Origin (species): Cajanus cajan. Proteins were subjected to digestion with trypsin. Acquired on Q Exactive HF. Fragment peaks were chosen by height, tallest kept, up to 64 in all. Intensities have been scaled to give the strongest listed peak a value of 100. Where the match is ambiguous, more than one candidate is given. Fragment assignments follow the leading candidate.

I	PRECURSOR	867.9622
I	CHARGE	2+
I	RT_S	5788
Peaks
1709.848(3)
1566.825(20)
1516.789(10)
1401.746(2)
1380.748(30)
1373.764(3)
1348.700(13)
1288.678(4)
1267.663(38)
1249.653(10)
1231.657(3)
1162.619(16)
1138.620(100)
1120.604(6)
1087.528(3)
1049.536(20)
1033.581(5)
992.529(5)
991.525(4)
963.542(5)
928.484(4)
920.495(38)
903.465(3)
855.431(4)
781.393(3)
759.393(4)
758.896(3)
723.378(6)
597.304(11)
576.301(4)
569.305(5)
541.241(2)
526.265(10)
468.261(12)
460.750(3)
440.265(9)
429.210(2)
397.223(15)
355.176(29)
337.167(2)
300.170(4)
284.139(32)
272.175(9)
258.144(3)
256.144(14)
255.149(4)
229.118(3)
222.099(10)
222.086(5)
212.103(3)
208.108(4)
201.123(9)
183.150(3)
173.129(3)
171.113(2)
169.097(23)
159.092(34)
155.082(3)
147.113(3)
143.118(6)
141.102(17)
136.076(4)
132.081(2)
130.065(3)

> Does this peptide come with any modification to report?
No.

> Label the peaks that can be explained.
928.484 y9 | 1138.620 y11 | 1267.663 y12 | 1380.748 y13 | 1566.825 y14 | 169.097 b2 | 355.176 b3 | 468.261 b4 | 597.304 b5 | 963.542 b8 | 1231.657 b11 | 1288.678 b12 | 1516.789 b14 | 758.896 b14^2+ | 201.123 y2-H2O | 1120.604 y11-H2O | 1249.653 y12-H2O | 337.167 b3-H2O | 141.102 a2 | 440.265 a4 | 569.305 a5 | 143.118 internal GL-CO | 155.082 internal GP | 171.113 internal GL | 212.103 internal PN | 229.118 internal LD | 256.144 internal PW-CO | 272.175 internal WL-CO | 284.139 internal PW | 300.170 internal WL | 397.223 internal PWL | 429.210 internal WLE | 526.265 internal PWLE | 159.092 W immonium | 759.393 b14^2+ 13C

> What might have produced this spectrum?
APWLEPLRGPNGLDLS
Reliability: firm
Runners-up: none in contention

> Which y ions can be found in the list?
y9, y11, y12, y13 and y14.

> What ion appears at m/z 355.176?
Ion b3 is the peak at m/z 355.176: the first 3 residues (APW), charge 1+.